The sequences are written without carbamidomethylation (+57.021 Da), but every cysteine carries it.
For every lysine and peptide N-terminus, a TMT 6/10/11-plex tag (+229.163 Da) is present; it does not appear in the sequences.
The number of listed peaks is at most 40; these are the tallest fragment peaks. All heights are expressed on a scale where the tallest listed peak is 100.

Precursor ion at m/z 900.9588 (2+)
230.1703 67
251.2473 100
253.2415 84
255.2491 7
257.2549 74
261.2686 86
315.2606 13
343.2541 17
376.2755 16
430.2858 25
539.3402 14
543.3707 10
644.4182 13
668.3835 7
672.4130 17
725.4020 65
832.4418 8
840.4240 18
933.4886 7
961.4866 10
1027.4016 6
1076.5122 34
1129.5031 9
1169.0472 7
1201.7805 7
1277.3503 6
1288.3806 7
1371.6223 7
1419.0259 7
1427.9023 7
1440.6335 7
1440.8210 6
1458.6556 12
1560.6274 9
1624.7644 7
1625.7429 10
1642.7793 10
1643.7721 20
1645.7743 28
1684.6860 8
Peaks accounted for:
376.2755 y1
539.3402 y2
668.3835 y3
725.4020 y4
840.4240 y5
1129.5031 y7
1371.6223 y9
1458.6556 y10
343.2541 b1
430.2858 b2
543.3707 b3
672.4130 b4
832.4418 b5
961.4866 b6
1076.5122 b7
315.2606 a1
644.4182 a4
933.4886 a6
230.1703 tag ion
Rank 1: LSLECEN[Deamidated]GEYK
Certainty: near certain, 99%
Molecular formula: C72[13C]8H127N15[15N]2O27S | Calculated monoisotopic mass: 1799.9017 Da | Precursor error: +0.7 ppm | Matched intensity: 42% | Bond coverage: 10 of 10 | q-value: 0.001 | Neutral mass: 1799.903 Da

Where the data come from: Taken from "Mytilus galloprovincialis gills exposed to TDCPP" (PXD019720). Organism of origin: Mytilus galloprovincialis. The digestion used trypsin. The instrument was LTQ Orbitrap Elite.